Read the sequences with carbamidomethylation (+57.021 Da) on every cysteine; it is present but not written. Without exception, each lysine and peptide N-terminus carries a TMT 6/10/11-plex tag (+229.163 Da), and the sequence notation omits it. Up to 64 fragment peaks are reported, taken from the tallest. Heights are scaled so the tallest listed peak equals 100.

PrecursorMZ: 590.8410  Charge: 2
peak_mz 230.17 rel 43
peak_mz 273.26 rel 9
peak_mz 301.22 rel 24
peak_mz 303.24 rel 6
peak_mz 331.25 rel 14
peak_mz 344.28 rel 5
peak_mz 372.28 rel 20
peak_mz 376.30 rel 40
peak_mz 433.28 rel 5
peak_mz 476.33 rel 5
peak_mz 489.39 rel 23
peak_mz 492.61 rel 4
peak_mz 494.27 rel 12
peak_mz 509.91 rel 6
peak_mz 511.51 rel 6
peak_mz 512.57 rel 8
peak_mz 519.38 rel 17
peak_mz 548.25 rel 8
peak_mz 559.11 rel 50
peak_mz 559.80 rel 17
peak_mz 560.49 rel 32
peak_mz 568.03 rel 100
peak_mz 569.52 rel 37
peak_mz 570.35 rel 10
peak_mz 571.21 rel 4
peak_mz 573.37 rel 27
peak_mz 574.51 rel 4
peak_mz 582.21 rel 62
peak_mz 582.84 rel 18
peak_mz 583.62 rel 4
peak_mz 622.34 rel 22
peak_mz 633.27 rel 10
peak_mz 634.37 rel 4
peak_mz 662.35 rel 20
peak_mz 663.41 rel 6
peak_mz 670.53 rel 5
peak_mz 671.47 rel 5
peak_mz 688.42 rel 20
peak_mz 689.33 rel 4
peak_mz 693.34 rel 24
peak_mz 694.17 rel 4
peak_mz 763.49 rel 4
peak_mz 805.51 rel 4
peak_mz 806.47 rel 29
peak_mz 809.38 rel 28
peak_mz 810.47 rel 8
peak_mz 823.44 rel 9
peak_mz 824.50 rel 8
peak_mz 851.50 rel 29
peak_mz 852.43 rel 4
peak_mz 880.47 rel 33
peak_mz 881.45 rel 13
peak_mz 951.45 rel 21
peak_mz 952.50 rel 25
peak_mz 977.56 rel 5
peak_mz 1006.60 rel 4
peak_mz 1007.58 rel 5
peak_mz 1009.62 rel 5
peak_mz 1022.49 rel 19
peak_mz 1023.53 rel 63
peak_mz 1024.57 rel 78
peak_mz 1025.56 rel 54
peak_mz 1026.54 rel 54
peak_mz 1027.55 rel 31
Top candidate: AAFNS[Formyl]GK
Chance of being right: 90%
Not ruled out: -
Mods: formylation on S5
Theoretical neutral mass: 1179.6654 Da
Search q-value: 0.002
Protein match: Glyceraldehyde-3-phosphate dehydrogenase (GAPDH, P04406)
Location: 21-27
Species: Homo sapiens
Observed mass: 1179.667 Da
Order not fixed by the main ion series: none
Ions assigned: 273.26 [a1]; 301.22 [b1]; 344.28 [a2]; 372.28 [b2]; 376.30 [y1]; 433.28 [y2]; 519.38 [b3]; 548.25 [y3]; 582.21 [p-H2O++]; 633.27 [b4]; 634.37 [b4 13C]; 662.35 [y4]; 663.41 [y4 13C]; 805.51 [b6]; 809.38 [y5]; 810.47 [y5 13C]; 880.47 [y6]; 881.45 [y6 13C]

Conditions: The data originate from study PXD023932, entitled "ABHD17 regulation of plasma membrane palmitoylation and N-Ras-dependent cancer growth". Material from Homo sapiens was analysed. The digestion used trypsin. The fragmentation method was CID. Fragment m/z values are accurate only to about 0.5.